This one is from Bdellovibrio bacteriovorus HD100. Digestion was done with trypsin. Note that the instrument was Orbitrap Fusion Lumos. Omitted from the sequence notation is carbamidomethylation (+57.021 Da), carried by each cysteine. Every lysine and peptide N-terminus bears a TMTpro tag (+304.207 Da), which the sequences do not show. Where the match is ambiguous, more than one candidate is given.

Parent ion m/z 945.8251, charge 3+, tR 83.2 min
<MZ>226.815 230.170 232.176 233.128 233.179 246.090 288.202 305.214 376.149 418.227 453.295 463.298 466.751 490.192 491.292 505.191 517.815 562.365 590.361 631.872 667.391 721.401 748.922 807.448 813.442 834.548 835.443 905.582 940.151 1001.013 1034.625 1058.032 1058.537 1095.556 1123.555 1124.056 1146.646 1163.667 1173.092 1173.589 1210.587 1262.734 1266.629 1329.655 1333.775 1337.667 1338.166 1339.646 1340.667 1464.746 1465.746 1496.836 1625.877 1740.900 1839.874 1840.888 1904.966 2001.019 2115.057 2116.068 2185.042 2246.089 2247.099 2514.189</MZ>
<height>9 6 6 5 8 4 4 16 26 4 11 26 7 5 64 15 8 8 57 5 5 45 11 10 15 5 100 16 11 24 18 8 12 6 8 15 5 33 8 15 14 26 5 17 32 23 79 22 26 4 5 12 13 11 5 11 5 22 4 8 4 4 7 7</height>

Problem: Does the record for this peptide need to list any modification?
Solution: No modification to report.

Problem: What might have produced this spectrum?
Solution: WVMNPYDEYAVEEANKLR, 0.99

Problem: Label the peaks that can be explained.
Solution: 246.090 -> internal MN, 288.202 -> y2+, 305.214 -> whole tag, 376.149 -> internal PYD, 453.295 -> y5++, 463.298 -> a1+, 490.192 -> internal NPYD, 491.292 -> b1+, 505.191 -> internal PYDE, 517.815 -> y6++, 562.365 -> a2+, 590.361 -> b2+, 631.872 -> y8++, 667.391 -> y9++, 721.401 -> b3+, 748.922 -> y10++, 807.448 -> a4+, 813.442 -> y11++, 834.548 -> y4+, 835.443 -> b4+, 905.582 -> y5+, 940.151 -> parent-NH3+++, 1001.013 -> y14++, 1034.625 -> y6+, 1058.032 -> y15++, 1058.537 -> y15++ M+1, 1095.556 -> b6+, 1123.555 -> y16++, 1124.056 -> y16++ M+1, 1146.646 -> y7-NH3+, 1163.667 -> y7+, 1173.092 -> y17++, 1173.589 -> y17++ M+1, 1210.587 -> b7+, 1262.734 -> y8+, 1333.775 -> y9+, 1496.836 -> y10+, 1625.877 -> y11+, 1740.900 -> y12+, 2001.019 -> y14+, 2115.057 -> y15+, 2116.068 -> y15+ M+1, 2246.089 -> y16+, 2247.099 -> y16+ M+1

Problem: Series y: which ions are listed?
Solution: y2, y4, y5, y6, y7, y8, y9, y10, y11, y12, y14, y15, y16 and y17.

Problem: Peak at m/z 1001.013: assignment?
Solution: m/z 1001.013 represents y14++, namely the last 14 residues (PYDEYAVEEANKLR), charge 2+.